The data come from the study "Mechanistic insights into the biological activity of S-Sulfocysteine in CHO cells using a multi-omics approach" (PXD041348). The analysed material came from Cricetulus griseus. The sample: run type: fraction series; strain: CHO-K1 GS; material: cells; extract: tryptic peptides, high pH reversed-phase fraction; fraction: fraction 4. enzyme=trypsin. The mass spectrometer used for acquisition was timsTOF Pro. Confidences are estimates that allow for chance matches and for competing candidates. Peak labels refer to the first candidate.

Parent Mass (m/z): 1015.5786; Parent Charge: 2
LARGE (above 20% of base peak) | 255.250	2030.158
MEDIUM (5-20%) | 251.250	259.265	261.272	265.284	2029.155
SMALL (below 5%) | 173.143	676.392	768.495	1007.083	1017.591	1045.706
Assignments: 768.495 = y4, 1007.083 = precursor-NH3^2+, 2030.158 = precursor
Interpretation: (tmtpro)-MLQGQSAELFVAK(tmtpro), probability 0.60; other, probability 0.40
Precursor neutral mass: 2029.143 Da